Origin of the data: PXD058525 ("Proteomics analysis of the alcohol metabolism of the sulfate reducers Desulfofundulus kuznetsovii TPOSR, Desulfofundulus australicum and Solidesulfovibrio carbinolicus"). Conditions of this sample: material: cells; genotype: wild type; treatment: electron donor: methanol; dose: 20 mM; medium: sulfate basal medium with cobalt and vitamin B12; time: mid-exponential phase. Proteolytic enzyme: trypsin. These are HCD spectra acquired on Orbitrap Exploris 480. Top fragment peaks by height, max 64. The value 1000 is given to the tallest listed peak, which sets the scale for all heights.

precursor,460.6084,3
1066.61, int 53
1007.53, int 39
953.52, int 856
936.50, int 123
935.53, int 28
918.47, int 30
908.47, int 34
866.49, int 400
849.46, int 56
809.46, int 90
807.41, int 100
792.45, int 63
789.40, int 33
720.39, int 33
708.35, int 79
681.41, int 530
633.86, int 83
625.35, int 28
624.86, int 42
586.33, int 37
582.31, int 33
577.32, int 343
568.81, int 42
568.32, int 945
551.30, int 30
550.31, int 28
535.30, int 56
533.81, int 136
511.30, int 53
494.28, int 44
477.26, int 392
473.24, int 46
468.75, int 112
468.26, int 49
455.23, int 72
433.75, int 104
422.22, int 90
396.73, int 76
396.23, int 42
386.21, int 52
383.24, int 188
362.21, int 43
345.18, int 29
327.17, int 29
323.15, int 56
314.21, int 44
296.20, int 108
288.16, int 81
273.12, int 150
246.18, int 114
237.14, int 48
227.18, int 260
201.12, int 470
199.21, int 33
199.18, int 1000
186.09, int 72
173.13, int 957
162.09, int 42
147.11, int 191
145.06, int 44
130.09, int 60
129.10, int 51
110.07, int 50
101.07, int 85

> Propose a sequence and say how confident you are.
ILSLSGQIGQHVK (very high)

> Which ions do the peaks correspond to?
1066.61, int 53 y10
1007.53, int 39 unassigned
953.52, int 856 y9
936.50, int 123 y9-NH3
935.53, int 28 unassigned
918.47, int 30 unassigned
908.47, int 34 unassigned
866.49, int 400 y8
849.46, int 56 y8-NH3
809.46, int 90 y7
807.41, int 100 unassigned
792.45, int 63 y7-NH3
789.40, int 33 unassigned
720.39, int 33 unassigned
708.35, int 79 unassigned
681.41, int 530 y6
633.86, int 83 y12++
625.35, int 28 y12-NH3++
624.86, int 42 y12-H2O++
586.33, int 37 unassigned
582.31, int 33 unassigned
577.32, int 343 y11++
568.81, int 42 y11-NH3++
568.32, int 945 y5
551.30, int 30 y5-NH3
550.31, int 28 unassigned
535.30, int 56 unassigned
533.81, int 136 y10++
511.30, int 53 y4
494.28, int 44 y4-NH3
477.26, int 392 y9++
473.24, int 46 unassigned
468.75, int 112 y9-NH3++
468.26, int 49 y9-H2O++
455.23, int 72 unassigned
433.75, int 104 y8++
422.22, int 90 internal GQHV
396.73, int 76 y7-NH3++
396.23, int 42 unassigned
386.21, int 52 internal LSGQ
383.24, int 188 y3
362.21, int 43 unassigned
345.18, int 29 internal SLSG
327.17, int 29 unassigned
323.15, int 56 internal GQH
314.21, int 44 b3
296.20, int 108 b3-H2O
288.16, int 81 internal SLS
273.12, int 150 internal SGQ
246.18, int 114 y2
237.14, int 48 internal HV
227.18, int 260 b2
201.12, int 470 internal LS
199.21, int 33 unassigned
199.18, int 1000 a2
186.09, int 72 internal GQ
173.13, int 957 internal LS-CO
162.09, int 42 unassigned
147.11, int 191 y1
145.06, int 44 internal SG
130.09, int 60 y1-NH3
129.10, int 51 y1-H2O
110.07, int 50 imm(H)
101.07, int 85 imm(Q)

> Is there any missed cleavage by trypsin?
No, none.

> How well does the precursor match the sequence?
The deviation from the calculated m/z of 460.6050 is +7.3 ppm.

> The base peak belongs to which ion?
m/z 199.18, ion a2, the first 2 residues (IL), charge 1+, minus CO.

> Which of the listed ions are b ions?
b2 and b3.